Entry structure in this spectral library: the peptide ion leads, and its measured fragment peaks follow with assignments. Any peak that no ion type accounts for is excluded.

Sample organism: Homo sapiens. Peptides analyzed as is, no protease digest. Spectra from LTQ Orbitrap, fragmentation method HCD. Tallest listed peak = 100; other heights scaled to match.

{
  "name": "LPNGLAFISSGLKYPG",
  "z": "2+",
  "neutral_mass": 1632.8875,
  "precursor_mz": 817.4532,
  "msms": [[120.080,18,"imm F"],[136.075,30,"imm Y"],[173.091,100,"y2"],[183.149,15,"a2"],[211.143,11,"b2"],[269.123,22,"int(PNG)"],[285.155,9,"int(NGL)"],[325.186,5,"b3"],[336.154,35,"y3"],[345.176,7,"int(ISSG)"],[354.213,17,"a4"],[356.194,4,"int(NGLA)"],[365.180,5,"b4-NH3"],[382.207,39,"b4"],[453.244,18,"int(PNGLA)"],[462.269,5,"int(GLKY)"],[464.248,7,"y4"],[467.295,28,"a5"],[478.264,4,"b5-NH3"],[495.292,9,"b5"],[538.334,9,"a6"],[549.304,10,"b6-NH3"],[566.326,20,"b6"],[600.313,20,"int(PNGLAF)"],[685.402,10,"a7"],[696.371,11,"b7-NH3"],[713.395,25,"b7"],[731.409,11,"b14²⁺"],[798.487,5,"a8"],[826.478,16,"b8"],[896.492,18,"b9-NH3"],[1029.575,6,"a11"],[1039.553,8,"b11-H2O"],[1040.544,9,"b11-NH3"],[1057.561,18,"b11"],[1139.605,7,"y11"],[1142.655,6,"a12"],[1170.652,15,"b12"]]
}
Estimated confidence: good, 95%

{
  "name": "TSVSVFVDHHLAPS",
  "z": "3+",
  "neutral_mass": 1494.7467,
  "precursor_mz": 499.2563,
  "msms": [[110.071,7,"imm H"],[120.080,20,"imm F"],[141.102,3,"int(AP-CO)"],[159.112,22,"int(SV-CO)"],[161.092,28,"a2"],[169.097,4,"int(AP)"],[171.076,6,"b2-H2O"],[185.091,3,"y2-H2O"],[187.107,13,"int(SV)"],[189.086,21,"b2"],[203.102,100,"y2"],[219.148,3,"int(VF-CO)"],[247.143,2,"int(VF)"],[251.149,3,"int(HL)"],[253.092,2,"int(DH)"],[256.128,5,"y3-H2O"],[270.144,11,"b3-H2O"],[274.139,10,"y3"],[275.124,3,"int(HH)"],[288.154,2,"b3"],[322.186,3,"int(HLA)"],[334.174,3,"int(SVF)"],[357.176,6,"b4-H2O"],[375.186,3,"b4"],[388.207,2,"int(HHL)"],[390.151,3,"int(DHH)"],[433.243,2,"int(VSVF)"],[456.245,2,"b5-H2O"],[459.245,5,"int(HHLA)"],[489.218,3,"int(VDHH)"],[503.234,3,"int(DHHL)"],[524.285,2,"y5"],[546.268,2,"b10-H2O²⁺"],[555.271,2,"b10²⁺"],[602.813,9,"b11-H2O²⁺"],[661.339,3,"y6"],[776.367,3,"y7"],[875.435,3,"y8"],[972.472,1,"b9"],[1022.501,5,"y9"],[1109.532,2,"b10"],[1121.570,2,"y10"],[1208.599,2,"y11"]]
}
Estimated confidence: firm, 99%

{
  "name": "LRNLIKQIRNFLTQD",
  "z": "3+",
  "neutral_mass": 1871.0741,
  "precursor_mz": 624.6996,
  "msms": [[120.080,77,"imm F"],[134.044,25,"y1"],[244.092,42,"y2-H2O"],[245.076,50,"y2-NH3"],[253.165,9,"b2-NH3"],[262.103,17,"y2"],[346.123,18,"y3-NH3"],[363.150,8,"y3"],[497.318,22,"b4"],[568.375,12,"b9²⁺"],[582.407,9,"a5"],[610.402,27,"b5"],[616.885,9,"b10-NH3²⁺"],[698.929,69,"b11²⁺"],[738.499,14,"b6"],[755.470,90,"b12²⁺"],[796.989,100,"b13-H2O²⁺"],[805.995,49,"b13²⁺"],[870.025,7,"b14²⁺"]]
}
Estimated confidence: firm, 99%